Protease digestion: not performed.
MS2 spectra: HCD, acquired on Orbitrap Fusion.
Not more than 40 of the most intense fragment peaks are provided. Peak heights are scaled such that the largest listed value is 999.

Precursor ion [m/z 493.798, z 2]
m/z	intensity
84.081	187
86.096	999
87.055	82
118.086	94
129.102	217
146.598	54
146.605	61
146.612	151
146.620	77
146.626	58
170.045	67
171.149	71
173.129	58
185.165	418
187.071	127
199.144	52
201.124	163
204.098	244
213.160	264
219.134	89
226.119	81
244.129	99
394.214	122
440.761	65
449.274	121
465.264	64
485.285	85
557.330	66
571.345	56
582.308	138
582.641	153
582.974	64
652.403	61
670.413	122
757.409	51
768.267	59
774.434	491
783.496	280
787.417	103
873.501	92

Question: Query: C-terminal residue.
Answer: A, that is, alanine.

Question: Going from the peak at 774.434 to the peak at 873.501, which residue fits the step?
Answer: A residue mass of 99.068, that of valine (V), matches the observed gap of 99.067.

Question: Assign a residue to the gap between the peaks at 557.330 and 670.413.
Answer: The separation is 113.083, consistent with leucine or isoleucine (L/I) at residue mass 113.084.

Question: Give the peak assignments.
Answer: 204.098 = y2+ | 774.434 = y7+ | 873.501 = y8+ | 213.160 = b2+ | 557.330 = b5+ | 670.413 = b6+ | 783.496 = b7+ | 449.274 = b8++ | 187.071 = y2-NH3+ | 757.409 = y7-NH3+ | 652.403 = b6-H2O+ | 440.761 = b8-NH3++ | 185.165 = a2+ | 485.285 = parent-NH3++ | 244.129 = int. DK | 84.081 = immonium K-NH3 | 86.096 = immonium L/I | 87.055 = immonium N

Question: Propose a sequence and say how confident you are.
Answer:
- IVDKTIINA (confidence 98%)

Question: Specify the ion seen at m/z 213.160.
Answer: You are looking at b2+ at m/z 213.160, which corresponds to the first 2 residues (IV), charge 1+.

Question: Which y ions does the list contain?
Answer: y2, y7 and y8.

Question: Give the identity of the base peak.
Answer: You are looking at immonium L/I at m/z 86.096, which corresponds to the immonium ion of leucine or isoleucine.

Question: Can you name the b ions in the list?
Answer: b2, b5, b6, b7 and b8.